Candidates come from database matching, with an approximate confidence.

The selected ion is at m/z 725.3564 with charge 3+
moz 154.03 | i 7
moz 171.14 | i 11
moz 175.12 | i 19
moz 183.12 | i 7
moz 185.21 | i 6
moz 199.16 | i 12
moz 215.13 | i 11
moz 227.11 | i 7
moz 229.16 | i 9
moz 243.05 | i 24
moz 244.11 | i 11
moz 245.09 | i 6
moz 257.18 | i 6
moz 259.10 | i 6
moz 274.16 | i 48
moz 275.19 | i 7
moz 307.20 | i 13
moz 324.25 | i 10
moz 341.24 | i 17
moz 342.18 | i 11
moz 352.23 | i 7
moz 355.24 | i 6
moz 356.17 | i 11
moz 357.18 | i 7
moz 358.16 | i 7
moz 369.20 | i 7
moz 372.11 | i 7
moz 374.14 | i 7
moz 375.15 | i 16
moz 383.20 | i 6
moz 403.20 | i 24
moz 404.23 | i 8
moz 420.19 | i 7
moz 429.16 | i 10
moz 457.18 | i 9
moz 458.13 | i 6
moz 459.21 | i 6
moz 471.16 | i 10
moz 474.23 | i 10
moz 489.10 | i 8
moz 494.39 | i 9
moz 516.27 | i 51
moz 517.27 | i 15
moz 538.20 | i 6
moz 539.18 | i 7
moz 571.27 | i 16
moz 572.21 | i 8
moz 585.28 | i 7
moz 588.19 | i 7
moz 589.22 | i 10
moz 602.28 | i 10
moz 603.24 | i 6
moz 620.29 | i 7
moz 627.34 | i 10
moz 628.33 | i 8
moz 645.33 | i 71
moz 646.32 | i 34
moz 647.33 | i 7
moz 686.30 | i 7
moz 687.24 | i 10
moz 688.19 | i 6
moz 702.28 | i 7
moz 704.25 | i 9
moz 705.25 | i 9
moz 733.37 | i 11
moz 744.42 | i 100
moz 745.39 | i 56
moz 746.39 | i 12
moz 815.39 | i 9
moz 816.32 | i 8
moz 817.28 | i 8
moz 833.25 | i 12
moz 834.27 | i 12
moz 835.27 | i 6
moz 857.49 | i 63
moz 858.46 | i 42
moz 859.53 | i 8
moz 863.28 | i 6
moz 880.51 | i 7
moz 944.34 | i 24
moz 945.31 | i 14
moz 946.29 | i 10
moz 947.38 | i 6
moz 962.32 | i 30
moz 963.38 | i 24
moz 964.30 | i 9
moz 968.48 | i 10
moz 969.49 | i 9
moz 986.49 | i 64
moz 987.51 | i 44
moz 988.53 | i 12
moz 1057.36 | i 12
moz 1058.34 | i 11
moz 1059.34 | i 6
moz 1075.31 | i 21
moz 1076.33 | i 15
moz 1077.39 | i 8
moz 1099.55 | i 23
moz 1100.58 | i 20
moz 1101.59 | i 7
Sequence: QDMVDDEELLELVELEVR
ID confidence: confident, 99%
Formula: C92H152N22O36S
Monoisotopic mass: 2173.0460 Da
Matched intensity: 64%
Source protein: Elongation factor Tu (tuf, Q118Z2)
Protein positions: 138-155
Organism: Trichodesmium erythraeum
Fragment assignments:
- 175.12: y1
- 227.11: b2-NH3
- 257.18: y2-NH3
- 274.16: y2
- 358.16: b3-NH3
- 375.15: b3
- 403.20: y3
- 404.23: y3 13C
- 457.18: b4-NH3
- 474.23: b4
- 516.27: y4
- 517.27: y4 13C
- 538.20: b9^2+
- 571.27: b5-H2O
- 589.22: b5
- 627.34: y5-H2O
- 645.33: y5
- 646.32: y5 13C
- 686.30: b6-H2O
- 687.24: b6-NH3
- 688.19: b6-NH3 13C
- 704.25: b6
- 744.42: y6
- 745.39: y6 13C
- 833.25: b7
- 857.49: y7
- 858.46: y7 13C
- 944.34: b8-H2O
- 962.32: b8
- 963.38: b8 13C
- 968.48: y8-H2O
- 986.49: y8
- 987.51: y8 13C
- 1057.36: b9-H2O
- 1075.31: b9
- 1076.33: b9 13C
- 1099.55: y9
- 1100.58: y9 13C

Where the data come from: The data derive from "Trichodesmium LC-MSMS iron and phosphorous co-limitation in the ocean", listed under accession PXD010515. Source organism: Trichodesmium erythraeum IMS101. Trichodesmium erythraeum IMS101 was grown under replete, iron-limited, phosphorus-limited and Fe/P co-limited conditions. Cell lines had been selected under 380 or 750 ppm CO2 for about 7 years. The study compares label-free proteomes across nutrient and CO2 treatments with three biological replicates each. Experimental condition: strain: IMS101. Protein digestion was performed with trypsin. Mass spectrometer used: Orbitrap Fusion. Fragments were measured at unit resolution, so match them within 0.5 m/z.